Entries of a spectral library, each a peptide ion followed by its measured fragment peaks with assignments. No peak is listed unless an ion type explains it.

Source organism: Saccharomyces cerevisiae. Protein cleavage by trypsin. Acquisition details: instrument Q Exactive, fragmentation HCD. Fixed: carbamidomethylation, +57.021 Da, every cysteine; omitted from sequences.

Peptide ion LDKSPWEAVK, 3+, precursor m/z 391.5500
84.045,"4" "imm. E-18";
84.081,"39" "imm. K-17";
86.096,"100" "imm. L/I";
102.055,"6" "imm. E";
129.102,"66" "y1-18";
130.085,"23" "y1-17";
147.112,"46" "y1";
159.090,"21" "imm. W";
201.123,"8" "a2";
229.119,"4" "b2";
246.182,"11" "y2";
313.149,"7" "internal DKS-18";
317.214,"10" "y3";
331.160,"11" "internal DKS";
371.171,"5" "internal SPW";
413.184,"6" "internal PWE";
428.251,"9" "y4-18";
446.260,"16" "y4";
484.216,"9" "internal PWEA";
632.345,"6" "y5";
729.390,"19" "y6";
816.415,"16" "y7"
Confidence: probable, 90%

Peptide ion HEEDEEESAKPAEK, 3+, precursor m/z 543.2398
129.102,"56" "y1-18";
130.086,"21" "y1-17";
141.102,"4" "internal PA-28";
147.112,"31" "y1";
169.097,"13" "internal PA";
200.138,"3" "internal AK";
239.113,"14" "a2";
241.081,"11" "internal EE-18";
245.075,"3" "internal ED";
249.098,"6" "b2-18";
258.144,"12" "y2-18";
259.092,"4" "internal EE";
267.108,"33" "b2";
276.154,"6" "y2";
298.138,"25" "internal PAE";
347.194,"5" "y3";
365.707,"12" "y7^2";
378.138,"5" "b3-18";
396.147,"5" "b3";
426.233,"14" "y4-18";
444.244,"100" "y4";
485.744,"6" "y9-18^2";
511.178,"38" "b4";
537.238,"4" "prec-18^3";
537.570,"11" "prec-17^3";
572.338,"13" "y5";
622.210,"5" "b5-18";
640.220,"49" "b5";
643.372,"14" "y6";
730.410,"32" "y7";
769.261,"44" "b6";
841.444,"6" "y8-18";
859.448,"6" "y8";
898.304,"13" "b7";
967.327,"4" "b8-18";
985.337,"5" "b8";
1038.369,"7" "b9-18";
1056.368,"4" "b9";
1057.375,"5" "b9 isotope"
Confidence: secure, 99%

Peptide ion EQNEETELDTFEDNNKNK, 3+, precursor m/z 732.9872
216.097,"18" "internal NE-28";
226.081,"65" "internal NE-18";
231.096,"51" "internal ET";
240.097,"92" "b2-18";
241.080,"18" "b2-17";
244.092,"59" "internal NE";
258.108,"18" "b2";
261.156,"60" "y2";
354.139,"48" "b3-18";
355.126,"21" "b3-17";
373.134,"20" "internal NEE";
483.180,"39" "b4-18";
503.289,"20" "y4";
504.740,"23" "y8^2";
555.264,"42" "y9^2";
612.778,"20" "y10^2";
617.333,"49" "y5";
669.319,"54" "y11^2";
669.820,"58" "y11^2 isotope";
724.832,"36" "y12-18^2";
784.366,"97" "y13^2";
839.880,"23" "y14-18^2";
840.380,"46" "y14-17^2";
844.366,"17" "y7-17";
848.884,"45" "y14^2";
861.409,"100" "y7";
1008.465,"83" "y8";
1109.512,"97" "y9";
1207.516,"37" "y10-17";
1224.541,"97" "y10";
1337.623,"20" "y11"
Confidence: secure, 99%